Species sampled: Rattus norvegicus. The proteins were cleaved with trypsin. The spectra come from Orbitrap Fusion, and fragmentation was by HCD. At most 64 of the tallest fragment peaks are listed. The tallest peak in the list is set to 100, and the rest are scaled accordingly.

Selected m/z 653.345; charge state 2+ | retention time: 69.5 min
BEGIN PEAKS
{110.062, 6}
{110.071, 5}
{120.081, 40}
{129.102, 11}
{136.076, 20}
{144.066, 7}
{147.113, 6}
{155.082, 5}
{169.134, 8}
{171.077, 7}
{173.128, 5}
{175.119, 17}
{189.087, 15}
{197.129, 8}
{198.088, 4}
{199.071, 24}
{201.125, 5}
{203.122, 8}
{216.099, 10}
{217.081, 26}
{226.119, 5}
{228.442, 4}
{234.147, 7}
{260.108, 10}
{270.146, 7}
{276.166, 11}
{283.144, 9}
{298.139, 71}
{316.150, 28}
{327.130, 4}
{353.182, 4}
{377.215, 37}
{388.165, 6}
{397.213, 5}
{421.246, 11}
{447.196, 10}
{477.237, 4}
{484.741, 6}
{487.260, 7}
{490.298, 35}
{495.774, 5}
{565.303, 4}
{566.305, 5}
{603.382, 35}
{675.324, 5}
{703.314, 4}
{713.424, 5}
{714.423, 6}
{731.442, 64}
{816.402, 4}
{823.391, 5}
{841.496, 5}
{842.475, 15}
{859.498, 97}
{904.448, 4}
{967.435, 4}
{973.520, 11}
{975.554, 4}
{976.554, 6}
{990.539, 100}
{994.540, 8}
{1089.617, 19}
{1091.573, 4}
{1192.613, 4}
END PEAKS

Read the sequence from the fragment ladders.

The 2+ precursor at m/z 653.345 corresponds to a neutral mass of 1304.675 Da.

The y ladder begins at 19.018 (water plus a proton) and is read from the C-terminus:
y1 175.119: +156.101 = R
y2 276.166: +101.047 = T
y3 377.215: +101.049 = T
y4 490.298: +113.083 = L/I
y5 603.382: +113.084 = L/I
y6 731.442: +128.060 = Q
y7 859.498: +128.056 = Q
y8 990.539: +131.041 = M
y9 1089.617: +99.078 = V
Intact peptide (MH+) less the final y ion: 216.07 = a gap that may be D + T, or E + S (this step gives no order)

b series read N-terminus first; origin at a proton (1.007):
b2 217.081: +216.074 = a gap that may be D + T, or E + S (this step gives no order)
b3 316.150: +99.069 = V
b4 447.196: +131.046 = M
b6 703.314: +256.118 = maybe Q + Q

Sequence with mass gaps: [216.074]VMQQLLTTR. Each L may be isoleucine.

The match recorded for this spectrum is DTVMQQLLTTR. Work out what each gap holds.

216.074 Da is DT, whose residues add up to 216.075.
Its calculated mass is 1304.676 Da, and the precursor gives 1304.675.

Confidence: high
Fragment assignments: 173.13: TV-28 internal | 175.12: y1 | 189.09: a2 | 199.07: b2-18 | 201.13: TV internal | 217.08: b2 | 260.11: MQ internal | 276.17: y2 | 298.14: b3-18 | 316.15: b3 | 377.22: y3 | 388.17: MQQ internal | 421.25: y7-18^2+ | 447.20: b4 | 487.26: y8-17^2+ | 490.30: y4 | 495.77: y8^2+ | 603.38: y5 | 703.31: b6 | 713.42: y6-18 | 731.44: y6 | 841.50: y7-18 | 842.48: y7-17 | 859.50: y7 | 973.52: y8-17 | 990.54: y8 | 1089.62: y9